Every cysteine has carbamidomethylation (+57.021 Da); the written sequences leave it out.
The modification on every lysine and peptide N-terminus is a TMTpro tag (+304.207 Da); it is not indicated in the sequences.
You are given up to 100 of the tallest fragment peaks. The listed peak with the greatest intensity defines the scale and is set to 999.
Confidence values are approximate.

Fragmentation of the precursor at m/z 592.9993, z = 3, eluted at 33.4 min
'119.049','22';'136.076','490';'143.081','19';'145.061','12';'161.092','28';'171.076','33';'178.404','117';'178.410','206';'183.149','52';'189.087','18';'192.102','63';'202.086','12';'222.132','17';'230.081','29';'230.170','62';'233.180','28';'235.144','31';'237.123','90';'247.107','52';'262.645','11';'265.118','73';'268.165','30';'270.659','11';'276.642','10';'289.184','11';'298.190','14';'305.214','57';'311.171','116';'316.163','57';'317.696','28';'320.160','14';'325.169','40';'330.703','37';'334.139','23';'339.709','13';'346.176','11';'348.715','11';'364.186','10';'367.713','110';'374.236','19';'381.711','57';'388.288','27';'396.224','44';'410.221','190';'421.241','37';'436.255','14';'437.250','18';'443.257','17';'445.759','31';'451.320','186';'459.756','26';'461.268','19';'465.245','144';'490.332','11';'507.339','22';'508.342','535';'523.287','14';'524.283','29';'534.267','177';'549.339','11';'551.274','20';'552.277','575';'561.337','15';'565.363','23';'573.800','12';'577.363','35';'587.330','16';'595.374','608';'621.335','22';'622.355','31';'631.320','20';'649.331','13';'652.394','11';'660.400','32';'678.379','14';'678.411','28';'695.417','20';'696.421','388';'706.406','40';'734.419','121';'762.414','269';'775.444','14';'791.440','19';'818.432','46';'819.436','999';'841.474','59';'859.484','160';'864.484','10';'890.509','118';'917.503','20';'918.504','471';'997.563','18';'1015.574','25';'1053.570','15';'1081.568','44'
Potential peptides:
1. CSPIGVYTSGK, 0.99
Mods: only the fixed ones | Precursor mass error: +1.3 ppm | Explained intensity: 76% | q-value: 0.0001 | Protein: DNA replication licensing factor MCM5 (MCM5, P33992)
Peak identities: {"451.320": "y1", "508.342": "y2", "595.374": "y3", "298.190": "y3^2", "696.421": "y4", "348.715": "y4^2", "859.484": "y5", "1015.574": "y7", "465.245": "b1", "552.277": "b2", "649.331": "b3", "762.414": "b4", "819.436": "b5", "918.504": "b6", "1081.568": "b7", "490.332": "y2-H2O", "577.363": "y3-H2O", "289.184": "y3-H2O^2", "678.411": "y4-H2O", "339.709": "y4-H2O^2", "841.474": "y5-H2O", "421.241": "y5-H2O^2", "997.563": "y7-H2O", "534.267": "b2-H2O", "631.320": "b3-H2O", "437.250": "a1", "524.283": "a2", "621.335": "a3", "734.419": "a4", "791.440": "a5", "890.509": "a6", "1053.570": "a7", "145.061": "int(SG)", "161.092": "int(TS-CO)", "171.076": "int(TS-H2O)", "189.087": "int(TS)", "237.123": "int(YT-CO)", "247.107": "int(YT-H2O)", "265.118": "int(YT)", "268.165": "int(PIG)", "320.160": "int(GVY)", "346.176": "int(VYT-H2O)", "364.186": "int(VYT)", "136.076": "imm. Y", "305.214": "whole tag"}

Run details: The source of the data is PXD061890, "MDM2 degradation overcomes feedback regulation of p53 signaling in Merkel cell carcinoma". Sample from Homo sapiens. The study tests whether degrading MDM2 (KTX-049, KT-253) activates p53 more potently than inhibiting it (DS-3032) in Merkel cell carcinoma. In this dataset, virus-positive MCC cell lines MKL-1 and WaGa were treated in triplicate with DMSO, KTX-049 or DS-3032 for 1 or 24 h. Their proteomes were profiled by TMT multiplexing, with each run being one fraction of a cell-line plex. Digestion protease: trypsin. The measurements used Orbitrap Fusion Lumos as the mass spectrometer and HCD for fragmentation.